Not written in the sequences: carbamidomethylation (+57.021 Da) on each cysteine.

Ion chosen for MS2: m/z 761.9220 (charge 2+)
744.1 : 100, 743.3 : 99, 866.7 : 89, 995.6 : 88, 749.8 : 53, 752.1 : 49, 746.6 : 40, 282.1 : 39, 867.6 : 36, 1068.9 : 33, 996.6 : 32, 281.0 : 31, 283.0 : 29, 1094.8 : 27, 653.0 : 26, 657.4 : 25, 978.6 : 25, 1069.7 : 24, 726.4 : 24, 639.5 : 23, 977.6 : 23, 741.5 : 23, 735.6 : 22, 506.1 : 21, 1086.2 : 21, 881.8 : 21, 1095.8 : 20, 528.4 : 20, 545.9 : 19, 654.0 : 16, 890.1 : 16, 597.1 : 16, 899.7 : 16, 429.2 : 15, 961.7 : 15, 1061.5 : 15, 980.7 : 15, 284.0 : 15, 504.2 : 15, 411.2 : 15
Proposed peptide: EAVEVEPILDALPK (0.90)
Bonds covered: 4 of 13; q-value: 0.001; Neutral mass: 1521.829 Da; Residues the ladder does not order: E1-E4, P7-L9, D10-K14
Annotation:
411.2: b4-H2O
429.2: b4
528.4: b5
639.5: y6-NH3 or b6-H2O
653.0: y12-H2O(2+)
657.4: b6
866.7: y8
978.6: y9-NH3
980.7: b9
995.6: y9
996.6: y9 13C
1094.8: y10
1095.8: y10 13C

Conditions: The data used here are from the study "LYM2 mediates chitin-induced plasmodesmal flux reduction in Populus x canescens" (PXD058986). The sample originates from Populus tremula x Populus alba. The study asks whether poplar LYM2 paralogs and PcLYM2-2 splice variants are made as proteins and bind chitin. Leaf protein extracts of soil-grown grey poplar were enriched on chitin magnetic beads, and the pull-downs were separated by SDS-PAGE, digested in-gel and analysed by LC-MS/MS; there is no control group. Conditions of this sample: strain: INRA 717-1B4; material: leaf; extract: chitin bead affinity pull-down, SDS-PAGE gel slice in-gel tryptic digest. The protease here was trypsin. Instrument = LTQ Orbitrap Velos. Fragment masses are of low resolution, good to about 0.5 m/z.